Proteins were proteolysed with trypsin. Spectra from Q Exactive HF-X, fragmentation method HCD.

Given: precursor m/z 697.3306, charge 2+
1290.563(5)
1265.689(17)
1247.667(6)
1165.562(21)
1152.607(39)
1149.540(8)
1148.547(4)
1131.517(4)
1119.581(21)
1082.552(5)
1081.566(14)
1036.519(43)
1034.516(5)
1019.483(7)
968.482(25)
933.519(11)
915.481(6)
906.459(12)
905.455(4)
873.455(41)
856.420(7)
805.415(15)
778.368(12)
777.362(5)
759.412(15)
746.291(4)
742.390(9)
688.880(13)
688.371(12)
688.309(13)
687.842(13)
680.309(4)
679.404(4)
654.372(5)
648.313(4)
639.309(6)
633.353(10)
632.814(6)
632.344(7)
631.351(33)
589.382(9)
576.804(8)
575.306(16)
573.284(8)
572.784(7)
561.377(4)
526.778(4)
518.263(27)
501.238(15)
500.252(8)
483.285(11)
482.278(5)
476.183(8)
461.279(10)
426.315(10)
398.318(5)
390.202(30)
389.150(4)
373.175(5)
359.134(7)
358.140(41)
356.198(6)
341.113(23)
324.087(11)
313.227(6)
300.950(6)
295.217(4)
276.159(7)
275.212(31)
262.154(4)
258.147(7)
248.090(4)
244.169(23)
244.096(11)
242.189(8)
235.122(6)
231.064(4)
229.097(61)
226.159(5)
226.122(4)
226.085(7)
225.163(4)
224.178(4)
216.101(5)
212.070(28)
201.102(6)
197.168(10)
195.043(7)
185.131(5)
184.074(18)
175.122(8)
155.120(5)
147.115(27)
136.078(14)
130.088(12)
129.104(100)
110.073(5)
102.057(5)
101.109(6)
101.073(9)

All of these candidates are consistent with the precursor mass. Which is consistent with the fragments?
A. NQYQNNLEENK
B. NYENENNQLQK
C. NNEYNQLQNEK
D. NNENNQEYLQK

NNEYNQLQNEK (C). Compare the matched b and y ions: 2 for A, 2 for B, 11 for C and 5 for D.

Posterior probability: 99%
Peak annotations:
* 101.073 = immonium Q
* 101.109 = immonium K
* 102.057 = immonium E
* 129.104 = y1-H2O
* 130.088 = y1-NH3
* 136.078 = immonium Y
* 147.115 = y1
* 201.102 = a2
* 212.070 = b2-NH3
* 229.097 = b2
* 258.147 = y2-H2O
* 276.159 = y2
* 341.113 = b3-NH3
* 356.198 = internal-NQL
* 358.140 = b3
* 373.175 = y3-NH3
* 390.202 = y3
* 500.252 = y4-H2O
* 501.238 = y4-NH3
* 518.263 = y4
* 631.351 = y5
* 742.390 = y6-NH3
* 746.291 = b6-NH3
* 759.412 = y6
* 856.420 = y7-NH3
* 873.455 = y7
* 1036.519 = y8
* 1148.547 = y9-NH3
* 1165.562 = y9